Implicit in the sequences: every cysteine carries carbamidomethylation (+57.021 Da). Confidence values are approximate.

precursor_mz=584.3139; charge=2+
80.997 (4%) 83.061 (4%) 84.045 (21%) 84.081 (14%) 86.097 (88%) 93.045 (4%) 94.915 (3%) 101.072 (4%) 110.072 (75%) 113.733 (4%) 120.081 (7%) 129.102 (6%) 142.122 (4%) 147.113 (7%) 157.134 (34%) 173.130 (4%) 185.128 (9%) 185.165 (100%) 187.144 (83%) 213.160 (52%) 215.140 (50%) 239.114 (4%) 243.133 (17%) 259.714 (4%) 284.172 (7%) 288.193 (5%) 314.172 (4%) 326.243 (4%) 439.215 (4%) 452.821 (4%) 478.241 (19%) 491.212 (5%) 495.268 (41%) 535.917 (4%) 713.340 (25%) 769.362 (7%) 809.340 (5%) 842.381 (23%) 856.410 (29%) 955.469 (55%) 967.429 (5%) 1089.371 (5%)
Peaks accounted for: 147.113 = y1+ | 284.172 = y2+ | 495.268 = y4+ | 713.340 = y6+ | 842.381 = y7+ | 955.469 = y8+ | 478.241 = y8++ | 213.160 = b2+ | 326.243 = b3+ | 129.102 = y1-H2O+ | 185.165 = a2+ | 215.140 = internal LE-CO | 243.133 = internal LE | 84.045 = imm. E-H2O | 84.081 = imm. K-NH3 | 86.097 = imm. L/I | 110.072 = imm. H
First choice: LVLESMPNHK, confident
Modifications: none
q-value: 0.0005
Protein's organism: Helicobacter pylori

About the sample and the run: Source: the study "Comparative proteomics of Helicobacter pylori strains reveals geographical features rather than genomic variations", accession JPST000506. Experimental condition: organism: Helicobacter pylori. The peptides result from digestion with trypsin.